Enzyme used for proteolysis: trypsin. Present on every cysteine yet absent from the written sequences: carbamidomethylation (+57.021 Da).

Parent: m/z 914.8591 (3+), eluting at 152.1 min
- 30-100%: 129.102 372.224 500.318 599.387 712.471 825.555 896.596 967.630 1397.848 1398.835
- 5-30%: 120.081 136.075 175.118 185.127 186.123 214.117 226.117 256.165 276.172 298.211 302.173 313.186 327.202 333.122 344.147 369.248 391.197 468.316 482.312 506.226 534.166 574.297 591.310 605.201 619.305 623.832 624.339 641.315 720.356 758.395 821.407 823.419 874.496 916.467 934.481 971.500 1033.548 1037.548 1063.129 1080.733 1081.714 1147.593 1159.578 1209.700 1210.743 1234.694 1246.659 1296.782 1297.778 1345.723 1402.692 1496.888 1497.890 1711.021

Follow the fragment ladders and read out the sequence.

The precursor sits at m/z 914.8591 with charge 3+, so the neutral mass is 2741.555 Da.

y fragments, read from the C-terminus, starting with one water and one proton (19.018):
y? 372.224: +353.206 = an open gap
y? 500.318: +128.094 = K
y? 599.387: +99.069 = V
y? 712.471: +113.084 = L/I
y? 825.555: +113.084 = L/I
y? 896.596: +71.041 = A
y? 967.630: +71.034 = A
y? 1080.733: +113.103 = L/I
y? 1397.848: +317.115 = a mass that would fit M + W
MH+ exceeds the last y ion by 1344.71, corresponding to an open gap

Reading from the N-terminal end, the b series starts at a proton (1.007):
b2 276.172: +275.165 = a mass that would fit F + K
b3 391.197: +115.025 = D
b4 506.226: +115.029 = D
b5 619.305: +113.079 = L/I
b6 720.356: +101.051 = T
b7 821.407: +101.051 = T
b8 934.481: +113.074 = L/I
b9 1033.548: +99.067 = V
b10 1147.593: +114.045 = N
b11 1246.659: +99.066 = V
b12 1345.723: +99.064 = V

These steps get as far as [gap 275.165]DDLTTLVNVV[gap 317.115]LAALLVK[gap 353.206], leaving the gaps open. Read L as L or I.

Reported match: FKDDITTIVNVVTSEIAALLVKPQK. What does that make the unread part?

FK accounts for the 275.165 gap (calc. 275.163).
TSE accounts for the 317.115 gap (calc. 317.122).
PQK accounts for the 353.206 gap (calc. 353.206).
Its calculated mass is 2741.558 Da, and the precursor gives 2741.555.

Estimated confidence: near certain
Interpreted peaks:
m/z 129.102: y1-H2O
m/z 372.224: y3
m/z 967.630: y9
m/z 500.318: y4
m/z 712.471: y6
m/z 896.596: y8
m/z 825.555: y7
m/z 599.387: y5
m/z 1397.848: y13
m/z 276.172: b2
m/z 214.117: internal-VN
m/z 1080.733: y10
m/z 1497.890: y14 iso1
m/z 1297.778: y12 iso1
m/z 1147.593: b10
m/z 226.117: internal-PQ
m/z 934.481: b8
m/z 1246.659: b11
m/z 1033.548: b9
m/z 120.081: imm. F
m/z 619.305: b5
m/z 1296.782: y12
m/z 369.248: internal-IAAL
m/z 391.197: b3
m/z 1496.888: y14
m/z 506.226: b4
m/z 916.467: b8-H2O
m/z 1234.694: b23²⁺
m/z 821.407: b7
m/z 1345.723: b12
m/z 256.165: internal-IAA
m/z 574.297: b10²⁺
m/z 313.186: internal-VNV
m/z 186.123: internal-VN-CO
m/z 624.339: b11²⁺ iso1
m/z 327.202: internal-IVN
m/z 591.310: a5
m/z 623.832: b11²⁺
m/z 823.419: b15-NH3²⁺
m/z 344.147: internal-DDI
m/z 720.356: b6
m/z 185.127: internal-IA
m/z 758.395: b14-H2O²⁺
m/z 298.211: internal-ALL